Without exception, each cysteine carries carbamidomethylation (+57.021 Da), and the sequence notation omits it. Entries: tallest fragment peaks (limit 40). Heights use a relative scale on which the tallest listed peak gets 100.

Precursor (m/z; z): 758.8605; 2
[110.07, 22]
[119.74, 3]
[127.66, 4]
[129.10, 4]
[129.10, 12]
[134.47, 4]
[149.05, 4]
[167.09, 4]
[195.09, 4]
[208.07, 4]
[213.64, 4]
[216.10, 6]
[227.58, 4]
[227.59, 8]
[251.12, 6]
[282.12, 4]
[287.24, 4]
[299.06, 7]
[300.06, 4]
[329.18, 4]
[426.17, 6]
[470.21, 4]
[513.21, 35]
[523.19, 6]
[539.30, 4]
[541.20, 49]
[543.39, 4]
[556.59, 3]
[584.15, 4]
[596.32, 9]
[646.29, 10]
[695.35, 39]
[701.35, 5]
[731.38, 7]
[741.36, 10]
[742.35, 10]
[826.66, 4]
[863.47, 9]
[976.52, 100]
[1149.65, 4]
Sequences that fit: {"DGSSGHP[Oxidation]GPIGPP[Oxidation]GPR": 0.35}
Labelled peaks: 110.07 -> Imm-H; 167.09 -> internal GH-CO; 195.09 -> internal GH; 251.12 -> internal HP[Oxidation]; 282.12 -> internal SGH; 513.21 -> a6; 523.19 -> b6-H2O; 539.30 -> y5; 541.20 -> b6; 596.32 -> y6; 701.35 -> y15^2; 863.47 -> y9; 976.52 -> y10

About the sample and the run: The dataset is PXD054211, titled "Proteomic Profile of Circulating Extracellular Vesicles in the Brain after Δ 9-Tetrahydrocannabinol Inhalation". The specimen is from Rattus norvegicus. Cleavage enzyme: trypsin. Acquisition was done on Q Exactive HF-X.